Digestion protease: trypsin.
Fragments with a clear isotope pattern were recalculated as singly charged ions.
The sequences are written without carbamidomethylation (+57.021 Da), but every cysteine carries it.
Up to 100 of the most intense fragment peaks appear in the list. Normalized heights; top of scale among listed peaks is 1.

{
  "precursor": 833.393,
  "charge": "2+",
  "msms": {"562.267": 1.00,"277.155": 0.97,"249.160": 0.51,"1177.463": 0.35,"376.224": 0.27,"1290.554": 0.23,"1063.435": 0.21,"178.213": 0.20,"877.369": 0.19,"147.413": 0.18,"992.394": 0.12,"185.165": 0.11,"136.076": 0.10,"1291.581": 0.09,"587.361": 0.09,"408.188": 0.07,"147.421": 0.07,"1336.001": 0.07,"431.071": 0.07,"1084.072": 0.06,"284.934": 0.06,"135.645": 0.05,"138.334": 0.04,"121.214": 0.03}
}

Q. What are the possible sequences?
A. YLVINADEGEPGTCK
ID confidence: 99%
Alternatives: nothing close

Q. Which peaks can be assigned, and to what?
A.
* 136.076 = immonium Y
* 249.160 = a2
* 277.155 = b2
* 376.224 = b3
* 408.188 = y3
* 562.267 = y5
* 877.369 = y8
* 992.394 = y9
* 1063.435 = y10
* 1177.463 = y11
* 1290.554 = y12

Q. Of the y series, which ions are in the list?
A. y3, y5, y8, y9, y10, y11 and y12.

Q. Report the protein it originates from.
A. NADH dehydrogenase [ubiquinone] flavoprotein 1, mitochondrial (LOC113501038, A0A7E5WCD1, Trichoplusia ni), residues 124 to 138.

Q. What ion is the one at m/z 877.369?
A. At m/z 877.369 the ion is y8, which denotes the last 8 residues (EGEPGTCK), charge 1+.

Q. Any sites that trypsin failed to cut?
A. The peptide contains none.